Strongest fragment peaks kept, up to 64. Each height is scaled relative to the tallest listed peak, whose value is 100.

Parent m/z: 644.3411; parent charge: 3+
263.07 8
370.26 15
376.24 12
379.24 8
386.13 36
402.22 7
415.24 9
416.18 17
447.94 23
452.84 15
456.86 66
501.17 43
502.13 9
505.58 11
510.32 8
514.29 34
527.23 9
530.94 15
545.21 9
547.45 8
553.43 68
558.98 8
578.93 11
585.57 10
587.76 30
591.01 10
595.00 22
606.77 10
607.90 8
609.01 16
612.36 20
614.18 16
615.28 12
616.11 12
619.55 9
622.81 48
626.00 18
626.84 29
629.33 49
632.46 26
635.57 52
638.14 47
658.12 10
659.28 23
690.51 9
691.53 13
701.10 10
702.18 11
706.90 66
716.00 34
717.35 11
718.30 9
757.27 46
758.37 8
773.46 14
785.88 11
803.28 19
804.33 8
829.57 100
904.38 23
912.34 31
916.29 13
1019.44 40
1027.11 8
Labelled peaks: 386.13 -> y3 +PNR; 501.17 -> y4 +D; 614.18 -> y5 +L; 912.34 -> y8 +PNS; 456.86 -> y8²⁺; 514.29 -> y9²⁺ +D; 587.76 -> y10²⁺ +F; 757.27 -> b5; 904.38 -> b6 +F; 1019.44 -> b7 +D; 510.32 -> b7²⁺; 558.98 -> b8²⁺ +P; 659.28 -> b10²⁺ +NS; 716.00 -> b11²⁺ +L; 773.46 -> b12²⁺ +D; 606.77 -> b9-H2O²⁺; 706.90 -> b11-H2O²⁺; 638.14 -> prec-H2O³⁺; 502.13 -> y4 13C; 758.37 -> b5 13C
Likeliest peptide: [TMT6plex]-VEVTVFDPNSLDPNR
How sure: 0.99
Lower-ranked matches: none found
Molecular formula: C82[13C]4H136N21[15N]O28
Explained intensity: 42%
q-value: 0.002
Residues whose order the peaks leave open: V1-V5, N9-S10, P13-R15

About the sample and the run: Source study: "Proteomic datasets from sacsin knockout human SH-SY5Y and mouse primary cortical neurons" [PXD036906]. Organism(s): Mus musculus. The protein sample was treated with trypsin for digestion. Fragment ions were generated by CID. Fragment m/z values are accurate only to about 0.5.